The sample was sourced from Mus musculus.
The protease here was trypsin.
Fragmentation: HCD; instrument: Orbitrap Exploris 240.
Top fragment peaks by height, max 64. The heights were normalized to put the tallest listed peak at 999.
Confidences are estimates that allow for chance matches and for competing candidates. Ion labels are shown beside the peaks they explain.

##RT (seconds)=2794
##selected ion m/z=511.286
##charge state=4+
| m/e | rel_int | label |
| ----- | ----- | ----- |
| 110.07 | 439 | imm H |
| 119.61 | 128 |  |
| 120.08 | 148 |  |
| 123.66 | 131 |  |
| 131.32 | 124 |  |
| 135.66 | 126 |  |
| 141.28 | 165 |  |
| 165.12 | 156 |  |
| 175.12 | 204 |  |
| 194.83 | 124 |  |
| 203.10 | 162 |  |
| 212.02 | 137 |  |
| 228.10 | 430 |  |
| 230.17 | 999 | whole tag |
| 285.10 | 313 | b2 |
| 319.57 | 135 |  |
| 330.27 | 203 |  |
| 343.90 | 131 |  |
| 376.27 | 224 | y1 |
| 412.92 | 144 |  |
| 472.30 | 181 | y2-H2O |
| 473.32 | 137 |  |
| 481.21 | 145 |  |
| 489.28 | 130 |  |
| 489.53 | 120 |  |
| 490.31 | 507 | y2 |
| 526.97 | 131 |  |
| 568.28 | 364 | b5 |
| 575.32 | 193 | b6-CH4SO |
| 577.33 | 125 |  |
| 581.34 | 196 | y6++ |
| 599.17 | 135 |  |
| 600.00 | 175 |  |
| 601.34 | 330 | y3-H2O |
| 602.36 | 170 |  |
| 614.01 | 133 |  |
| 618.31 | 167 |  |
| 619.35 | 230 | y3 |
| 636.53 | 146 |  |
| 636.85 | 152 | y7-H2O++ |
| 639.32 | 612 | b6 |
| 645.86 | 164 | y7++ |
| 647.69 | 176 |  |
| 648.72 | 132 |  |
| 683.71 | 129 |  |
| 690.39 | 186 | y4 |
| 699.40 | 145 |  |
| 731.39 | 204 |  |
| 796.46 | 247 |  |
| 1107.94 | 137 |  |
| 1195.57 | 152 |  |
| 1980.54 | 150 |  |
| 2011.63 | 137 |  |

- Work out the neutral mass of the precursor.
  Neutral mass: 2041.115 Da; formula: (m/z − 1.00728) × 4.

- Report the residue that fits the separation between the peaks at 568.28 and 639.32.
  Gap 71.04: alanine (A), residue mass 71.04.

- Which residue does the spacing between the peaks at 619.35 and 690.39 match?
  Taking the difference yields 71.04, in agreement with alanine (A), residue mass 71.04.

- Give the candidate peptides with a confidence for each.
  HM[Oxidation]VLAALENK[TMT6plex]AENK[TMT6plex] (prob. 98%)

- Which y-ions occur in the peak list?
  y1, y2, y3, y4, y6 and y7.

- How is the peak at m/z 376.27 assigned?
  Identity of m/z 376.27: y1 - the last residue (K), charge 1+.